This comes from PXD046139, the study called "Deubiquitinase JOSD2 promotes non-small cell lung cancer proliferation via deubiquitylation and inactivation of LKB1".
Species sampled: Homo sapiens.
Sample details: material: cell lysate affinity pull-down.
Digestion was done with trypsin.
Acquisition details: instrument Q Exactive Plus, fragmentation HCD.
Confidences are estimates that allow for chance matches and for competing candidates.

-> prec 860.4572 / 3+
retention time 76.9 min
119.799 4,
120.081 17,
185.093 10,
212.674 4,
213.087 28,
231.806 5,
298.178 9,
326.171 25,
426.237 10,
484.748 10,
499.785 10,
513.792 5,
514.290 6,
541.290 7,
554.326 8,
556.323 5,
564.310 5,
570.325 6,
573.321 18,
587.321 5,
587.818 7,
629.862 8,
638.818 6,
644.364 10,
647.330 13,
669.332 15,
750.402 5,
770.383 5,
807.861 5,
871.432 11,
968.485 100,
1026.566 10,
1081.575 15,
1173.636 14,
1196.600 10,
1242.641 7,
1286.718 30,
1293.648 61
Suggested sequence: PSIQKPEVFFLPDLPTTPYFSR (prob. 99%)
Modifications: none; Error: +1.0 ppm; Explained intensity: 82%; Backbone bonds with an ion: 13 of 21; From protein: Aspartate beta-hydroxylase domain-containing protein 2 (ASPHD2, Q6ICH7); Residues: 160-181; Protein's organism: Homo sapiens; Precursor neutral mass: 2578.350 Da; Order not shown by the fragments: P1-S2, P6-F9, P18-R22
Assigned peaks:
119.799 4 "unknown",
120.081 17 "imm F",
185.093 10 "b2",
212.674 4 "unknown",
213.087 28 "internal-PD",
231.806 5 "unknown",
298.178 9 "b3",
326.171 25 "y5-H2O++",
426.237 10 "b4",
484.748 10 "y8++",
499.785 10 "unknown",
513.792 5 "b9++",
514.290 6 "b9++ 13C",
541.290 7 "y9++",
554.326 8 "b5",
556.323 5 "unknown",
564.310 5 "unknown",
570.325 6 "unknown",
573.321 18 "unknown",
587.321 5 "b10++",
587.818 7 "b10++ 13C",
629.862 8 "unknown",
638.818 6 "y11-NH3++",
644.364 10 "unknown",
647.330 13 "y11++",
669.332 15 "y5",
750.402 5 "unknown",
770.383 5 "y6",
807.861 5 "unknown",
871.432 11 "y7",
968.485 100 "y8",
1026.566 10 "b9",
1081.575 15 "y9",
1173.636 14 "b10",
1196.600 10 "y10",
1242.641 7 "unknown",
1286.718 30 "b11",
1293.648 61 "y11"